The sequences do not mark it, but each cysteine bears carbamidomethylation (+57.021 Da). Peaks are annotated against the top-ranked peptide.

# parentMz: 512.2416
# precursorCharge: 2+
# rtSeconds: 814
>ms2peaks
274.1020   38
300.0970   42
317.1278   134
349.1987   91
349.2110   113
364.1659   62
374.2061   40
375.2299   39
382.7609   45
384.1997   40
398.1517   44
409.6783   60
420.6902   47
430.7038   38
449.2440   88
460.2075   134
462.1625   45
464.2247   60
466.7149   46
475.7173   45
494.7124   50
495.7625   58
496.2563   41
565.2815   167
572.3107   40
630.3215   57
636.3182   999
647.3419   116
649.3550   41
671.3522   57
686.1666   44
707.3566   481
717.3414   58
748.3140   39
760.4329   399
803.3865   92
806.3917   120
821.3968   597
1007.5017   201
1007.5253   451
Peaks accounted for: y3 = 349.21, y5 = 565.28, y6 = 636.32, y7 = 707.36, y8 = 821.40, b3 = 317.13, y8-18 = 803.39, b3-17 = 300.10
Interpretation: AMNAATDTTK (99%)
Chemical formula: C40H70N12O17S
Calculated monoisotopic mass: 1022.4703 Da
Precursor error: -1.6 ppm
Bond coverage: 5 of 9
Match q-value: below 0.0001
Measured neutral mass: 1022.469 Da
Order not fixed by the main ion series: A1-M2, T6-D7, T8-K10

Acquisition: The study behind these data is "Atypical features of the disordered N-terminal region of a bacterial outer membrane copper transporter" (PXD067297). Origin (species): Caulobacter vibrioides NA1000. Sample conditions: strain: NA1000; medium: PYE. Protein cleavage by trypsin. Mass spectrometer: timsTOF Pro.